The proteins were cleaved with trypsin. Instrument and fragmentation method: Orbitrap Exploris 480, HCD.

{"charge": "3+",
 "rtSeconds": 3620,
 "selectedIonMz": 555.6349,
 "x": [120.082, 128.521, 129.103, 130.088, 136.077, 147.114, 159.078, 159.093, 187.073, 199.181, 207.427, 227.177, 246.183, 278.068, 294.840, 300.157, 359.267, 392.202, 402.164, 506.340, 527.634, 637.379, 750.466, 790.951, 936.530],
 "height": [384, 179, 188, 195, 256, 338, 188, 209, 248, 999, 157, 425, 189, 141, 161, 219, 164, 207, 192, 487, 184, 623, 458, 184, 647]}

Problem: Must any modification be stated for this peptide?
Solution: No modifications to list.

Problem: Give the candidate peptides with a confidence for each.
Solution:
1) IIGASDATGELMFLVK 99%

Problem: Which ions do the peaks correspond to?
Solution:
| m/z | ion |
|---|---|
| 199.181 | a2 |
| 936.530 | y8 |
| 637.379 | y5 |
| 506.340 | y4 |
| 750.466 | y6 |
| 227.177 | b2 |
| 120.082 | immonium F |
| 147.114 | y1 |
| 187.073 | int. DA |
| 300.157 | int. GEL |
| 392.202 | int. LMF |
| 130.088 | y1-NH3 |
| 246.183 | y2 |
| 129.103 | y1-H2O |
| 159.078 | int. AS |
| 359.267 | y3 |